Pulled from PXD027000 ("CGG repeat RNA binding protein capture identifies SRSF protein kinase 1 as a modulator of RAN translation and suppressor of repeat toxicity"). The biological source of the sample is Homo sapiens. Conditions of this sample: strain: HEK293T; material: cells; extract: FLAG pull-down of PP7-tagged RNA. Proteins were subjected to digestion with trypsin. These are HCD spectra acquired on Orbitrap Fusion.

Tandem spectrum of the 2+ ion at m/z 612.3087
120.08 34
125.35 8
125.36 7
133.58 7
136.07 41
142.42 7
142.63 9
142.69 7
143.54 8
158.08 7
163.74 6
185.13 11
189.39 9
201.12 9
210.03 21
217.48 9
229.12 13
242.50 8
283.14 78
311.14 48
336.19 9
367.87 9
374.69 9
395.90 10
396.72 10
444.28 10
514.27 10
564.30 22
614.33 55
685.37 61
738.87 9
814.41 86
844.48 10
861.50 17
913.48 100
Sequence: YFVEAGAMAVR(+10.01) 99%
Theoretical neutral mass: 1222.6044 Da | Precursor mass error: -1.3 ppm | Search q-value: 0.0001 | Protein's organism: Homo sapiens
Fragment assignments:
120.08 34 immonium F
125.35 8 n/a
125.36 7 n/a
133.58 7 n/a
136.07 41 immonium Y
142.42 7 n/a
142.63 9 n/a
142.69 7 n/a
143.54 8 n/a
158.08 7 n/a
163.74 6 n/a
185.13 11 y1
189.39 9 n/a
201.12 9 int. VE-CO
210.03 21 n/a
217.48 9 n/a
229.12 13 int. VE
242.50 8 n/a
283.14 78 a2
311.14 48 b2
336.19 9 n/a
367.87 9 n/a
374.69 9 n/a
395.90 10 n/a
396.72 10 n/a
444.28 10 n/a
514.27 10 n/a
564.30 22 n/a
614.33 55 y6
685.37 61 y7
738.87 9 n/a
814.41 86 y8
844.48 10 n/a
861.50 17 n/a
913.48 100 y9